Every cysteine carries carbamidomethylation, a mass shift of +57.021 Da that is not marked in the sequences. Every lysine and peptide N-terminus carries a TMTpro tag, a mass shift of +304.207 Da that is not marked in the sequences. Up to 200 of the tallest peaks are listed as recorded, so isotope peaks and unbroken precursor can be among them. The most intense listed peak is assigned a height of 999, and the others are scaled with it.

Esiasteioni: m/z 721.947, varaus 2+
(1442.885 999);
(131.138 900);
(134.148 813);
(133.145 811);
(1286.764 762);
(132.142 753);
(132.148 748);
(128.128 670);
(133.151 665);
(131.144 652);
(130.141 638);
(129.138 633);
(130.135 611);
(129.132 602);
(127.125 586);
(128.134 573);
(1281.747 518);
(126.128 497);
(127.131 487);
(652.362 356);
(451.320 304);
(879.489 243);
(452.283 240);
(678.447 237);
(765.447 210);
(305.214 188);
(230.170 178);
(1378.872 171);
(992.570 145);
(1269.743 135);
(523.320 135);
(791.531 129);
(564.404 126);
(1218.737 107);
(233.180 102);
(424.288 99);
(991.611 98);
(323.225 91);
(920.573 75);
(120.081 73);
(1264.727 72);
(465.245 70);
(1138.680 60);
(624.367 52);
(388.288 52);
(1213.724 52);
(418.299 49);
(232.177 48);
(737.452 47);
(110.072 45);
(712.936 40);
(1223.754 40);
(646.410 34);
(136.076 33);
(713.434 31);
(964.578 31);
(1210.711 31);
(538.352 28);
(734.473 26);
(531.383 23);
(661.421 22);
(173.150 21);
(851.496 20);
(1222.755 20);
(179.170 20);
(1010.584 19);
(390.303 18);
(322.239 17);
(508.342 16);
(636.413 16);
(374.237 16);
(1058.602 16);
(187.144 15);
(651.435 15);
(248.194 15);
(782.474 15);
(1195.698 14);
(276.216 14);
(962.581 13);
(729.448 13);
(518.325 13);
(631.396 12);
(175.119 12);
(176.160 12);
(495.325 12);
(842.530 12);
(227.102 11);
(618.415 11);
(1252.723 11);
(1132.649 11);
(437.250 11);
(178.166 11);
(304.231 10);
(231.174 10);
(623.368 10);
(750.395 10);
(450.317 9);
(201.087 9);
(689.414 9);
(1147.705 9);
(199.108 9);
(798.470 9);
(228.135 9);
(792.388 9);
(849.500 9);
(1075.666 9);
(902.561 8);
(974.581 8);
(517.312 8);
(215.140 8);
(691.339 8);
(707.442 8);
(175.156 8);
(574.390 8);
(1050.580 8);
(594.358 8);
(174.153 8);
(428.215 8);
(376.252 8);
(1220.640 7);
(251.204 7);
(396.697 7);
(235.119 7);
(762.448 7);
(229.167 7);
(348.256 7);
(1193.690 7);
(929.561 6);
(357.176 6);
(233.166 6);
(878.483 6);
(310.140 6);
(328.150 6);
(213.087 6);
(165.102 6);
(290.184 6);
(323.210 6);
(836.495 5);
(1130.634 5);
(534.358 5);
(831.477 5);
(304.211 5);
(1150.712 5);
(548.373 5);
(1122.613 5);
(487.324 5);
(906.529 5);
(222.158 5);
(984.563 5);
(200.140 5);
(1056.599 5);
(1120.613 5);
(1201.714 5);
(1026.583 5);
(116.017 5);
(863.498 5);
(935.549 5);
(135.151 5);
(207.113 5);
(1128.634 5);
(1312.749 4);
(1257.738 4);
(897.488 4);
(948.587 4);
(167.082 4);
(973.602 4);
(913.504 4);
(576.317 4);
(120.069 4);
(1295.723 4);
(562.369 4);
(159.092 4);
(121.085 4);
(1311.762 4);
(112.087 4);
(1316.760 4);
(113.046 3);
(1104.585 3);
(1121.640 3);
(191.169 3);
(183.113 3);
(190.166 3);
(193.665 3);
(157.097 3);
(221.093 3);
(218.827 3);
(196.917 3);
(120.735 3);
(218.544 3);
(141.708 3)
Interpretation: FAEINLK [99%]
Formula: C55[13C]14H113N11[15N]4O17; Theoretical neutral mass: 1441.8790 Da; Intensity explained: 80%; Bond coverage: 6 of 6; Protein match: Endoribonuclease LACTB2 (LACTB2, A0A9F5IY47); Location: 255-261; Order taken from the database: none
Assignments: precursor (1442.885); tag reporter (131.138); tag reporter (134.148); tag reporter (133.145); tag reporter (132.142); tag reporter (132.148); tag reporter (128.128); tag reporter (133.151); tag reporter (131.144); tag reporter (130.141); tag reporter (129.138); tag reporter (130.135); tag reporter (129.132); tag reporter (127.125); tag reporter (128.134); tag reporter (126.128); tag reporter (127.131); b(3) (652.362); y(1) (451.320); b(5) (879.489); b(1) (452.283); y(3) (678.447); b(4) (765.447); tag ion (305.214); b(6) (992.570); b(2) (523.320); y(4) (791.531); y(2) (564.404); a(1) (424.288); y(6) (991.611); y(5) (920.573); F immonium (120.081); a(3) (624.367); a(4) (737.452); precursor-H2O++ (712.936); precursor-H2O++ 13C (713.434); a(6) (964.578); y(3)-NH3 (661.421); a(5) (851.496); a(2) (495.325); y(5)-H2O (902.561); internal AEIN (428.215); internal EIN (357.176); tag reporter (135.151); y(6)-H2O (973.602); F immonium 13C (121.085)

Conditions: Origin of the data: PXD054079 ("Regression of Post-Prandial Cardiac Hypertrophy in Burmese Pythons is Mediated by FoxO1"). Sample: Python bivittatus. Conditions of this sample: material: heart ventricle tissue; mixed: pooled feeding timepoints (TMT multiplex). Digestion enzyme: trypsin. Acquired on Q Exactive HF-X. Fragment peaks have been charge-reduced to 1+ wherever their charge could be determined.